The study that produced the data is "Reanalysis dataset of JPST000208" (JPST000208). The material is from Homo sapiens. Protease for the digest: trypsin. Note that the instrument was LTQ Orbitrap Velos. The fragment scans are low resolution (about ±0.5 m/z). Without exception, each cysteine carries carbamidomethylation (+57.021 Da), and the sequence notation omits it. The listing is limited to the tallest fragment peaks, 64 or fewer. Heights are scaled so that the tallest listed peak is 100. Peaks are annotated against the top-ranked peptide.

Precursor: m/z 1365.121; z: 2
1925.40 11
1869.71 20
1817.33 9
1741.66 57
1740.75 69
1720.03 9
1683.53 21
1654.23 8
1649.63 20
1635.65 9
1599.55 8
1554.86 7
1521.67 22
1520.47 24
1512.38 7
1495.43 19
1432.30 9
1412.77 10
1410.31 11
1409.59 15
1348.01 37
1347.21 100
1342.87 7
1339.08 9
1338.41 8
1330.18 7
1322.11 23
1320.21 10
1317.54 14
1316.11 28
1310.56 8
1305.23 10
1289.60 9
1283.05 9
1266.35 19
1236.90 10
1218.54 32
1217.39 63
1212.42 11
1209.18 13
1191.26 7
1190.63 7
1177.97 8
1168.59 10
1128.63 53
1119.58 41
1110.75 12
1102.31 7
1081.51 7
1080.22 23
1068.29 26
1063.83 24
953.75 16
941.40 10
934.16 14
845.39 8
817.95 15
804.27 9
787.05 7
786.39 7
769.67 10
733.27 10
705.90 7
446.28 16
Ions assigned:
y4 or a4: 446.28
y7-H2O: 786.39
y7-NH3: 787.05
y7: 804.27
y19^2+: 1063.83
y9: 1080.22
y20-H2O^2+: 1119.58
y20^2+: 1128.63
b21^2+: 1177.97
b11-H2O: 1191.26
b11: 1209.18
y10: 1217.39
y10 isotope: 1218.54
b12: 1266.35
b14-NH3: 1495.43
b14: 1512.38
y13: 1520.47
b15: 1649.63
y14: 1683.53
y15: 1740.75
y15 isotope: 1741.66
Top hit: VVCDENGSKGYGFVHFETQEAAER 90%
Formula: C117H173N33O41S
Calculated monoisotopic mass: 2728.2187 Da
Matched intensity: 47%
Protein's organism: Homo sapiens
Measured neutral mass: 2728.227 Da
Order not shown by the fragments: V1-D4, N6-K9, F13-V14, F16-E17, T18-A21, A22-R24